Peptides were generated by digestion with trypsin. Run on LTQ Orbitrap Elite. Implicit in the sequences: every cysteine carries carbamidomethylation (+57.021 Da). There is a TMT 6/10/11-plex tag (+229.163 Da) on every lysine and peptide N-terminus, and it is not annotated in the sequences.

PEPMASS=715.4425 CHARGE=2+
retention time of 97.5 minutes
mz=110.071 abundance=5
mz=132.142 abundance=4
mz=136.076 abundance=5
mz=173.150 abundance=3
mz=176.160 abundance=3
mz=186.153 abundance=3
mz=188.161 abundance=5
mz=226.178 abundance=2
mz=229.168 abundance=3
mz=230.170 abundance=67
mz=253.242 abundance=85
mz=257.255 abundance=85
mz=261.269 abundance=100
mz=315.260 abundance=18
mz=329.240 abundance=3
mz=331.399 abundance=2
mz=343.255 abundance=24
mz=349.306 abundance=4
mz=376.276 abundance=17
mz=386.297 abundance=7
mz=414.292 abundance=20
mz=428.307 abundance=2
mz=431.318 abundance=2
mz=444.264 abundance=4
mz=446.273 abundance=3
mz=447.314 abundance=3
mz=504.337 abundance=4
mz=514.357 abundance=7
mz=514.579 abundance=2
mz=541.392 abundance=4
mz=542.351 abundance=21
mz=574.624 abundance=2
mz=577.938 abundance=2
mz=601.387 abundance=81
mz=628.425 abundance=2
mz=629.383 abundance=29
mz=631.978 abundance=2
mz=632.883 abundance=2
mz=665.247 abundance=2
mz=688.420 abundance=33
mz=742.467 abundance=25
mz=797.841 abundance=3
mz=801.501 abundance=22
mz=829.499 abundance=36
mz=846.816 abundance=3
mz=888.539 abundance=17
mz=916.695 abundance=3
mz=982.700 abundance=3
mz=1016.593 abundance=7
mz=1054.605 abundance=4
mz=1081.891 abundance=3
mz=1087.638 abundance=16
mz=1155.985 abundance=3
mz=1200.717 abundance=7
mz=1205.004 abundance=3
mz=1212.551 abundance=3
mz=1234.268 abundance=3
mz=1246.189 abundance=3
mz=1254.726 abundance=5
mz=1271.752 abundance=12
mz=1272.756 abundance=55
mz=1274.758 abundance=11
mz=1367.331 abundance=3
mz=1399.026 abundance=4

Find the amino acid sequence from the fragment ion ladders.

Neutral mass 1428.870 Da (precursor m/z 715.4425, 2+).

y ladder from the C-terminus, baseline water + proton = 19.018:
y1 376.276: +357.258 = K(+229.16)
y2 447.314: +71.038 = A
y3 504.337: +57.023 = G
y4 601.387: +97.050 = P
y5 688.420: +87.033 = S
y6 801.501: +113.081 = L/I
y7 888.539: +87.038 = S
y8 1016.593: +128.054 = Q
y9 1087.638: +71.045 = A
Gap between the last y ion and the whole peptide (MH+): 342.24 = L/I with the terminal +229.16

Stepping through the b ions from the N-terminus, beginning from a proton (1.007):
b1 343.255: +342.248 = L/I with the terminal +229.16
b2 414.292: +71.037 = A
b3 542.351: +128.059 = Q
b4 629.383: +87.032 = S
b5 742.467: +113.084 = L/I
b6 829.499: +87.032 = S
b? 1054.605: +225.106 = a gap that fits P + Q (order open)
Subtracting water and the last b ion from MH+: 357.26 = K(+229.16)

The spectrum is assigned to LAQSLSPGAK, calculated mass 1428.871 Da. The ladders do not distinguish L from I.

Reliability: almost certain
Identified fragments: 230.170 = whole tag | 315.260 = a1 | 343.255 = b1 | 376.276 = y1 | 386.297 = a2 | 414.292 = b2 | 447.314 = y2 | 504.337 = y3 | 514.357 = a3 | 542.351 = b3 | 601.387 = y4 | 629.383 = b4 | 688.420 = y5 | 742.467 = b5 | 801.501 = y6 | 829.499 = b6 | 888.539 = y7 | 1016.593 = y8 | 1054.605 = b9 | 1087.638 = y9